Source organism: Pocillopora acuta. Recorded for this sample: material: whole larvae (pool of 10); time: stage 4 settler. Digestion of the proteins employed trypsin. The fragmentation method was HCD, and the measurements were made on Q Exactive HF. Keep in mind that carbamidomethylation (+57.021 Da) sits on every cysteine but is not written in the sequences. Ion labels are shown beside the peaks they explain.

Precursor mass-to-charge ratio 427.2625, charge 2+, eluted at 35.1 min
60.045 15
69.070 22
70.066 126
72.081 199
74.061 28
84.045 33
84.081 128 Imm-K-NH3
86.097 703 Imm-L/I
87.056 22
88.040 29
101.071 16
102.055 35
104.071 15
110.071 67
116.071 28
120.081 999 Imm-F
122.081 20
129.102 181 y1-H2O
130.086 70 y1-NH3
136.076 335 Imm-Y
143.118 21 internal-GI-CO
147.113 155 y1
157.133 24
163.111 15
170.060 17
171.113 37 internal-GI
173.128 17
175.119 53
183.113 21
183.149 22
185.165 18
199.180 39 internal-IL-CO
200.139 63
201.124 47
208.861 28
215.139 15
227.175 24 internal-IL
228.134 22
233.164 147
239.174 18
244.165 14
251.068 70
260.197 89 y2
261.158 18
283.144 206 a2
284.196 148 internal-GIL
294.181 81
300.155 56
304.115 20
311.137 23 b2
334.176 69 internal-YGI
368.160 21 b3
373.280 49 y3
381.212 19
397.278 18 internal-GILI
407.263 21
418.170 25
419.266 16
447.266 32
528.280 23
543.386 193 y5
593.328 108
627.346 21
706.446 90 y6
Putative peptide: FYGILIK, 0.98
Molecular formula: C44H68N8O9
Explained intensity: 68%
Cleavages seen: 6 of 6
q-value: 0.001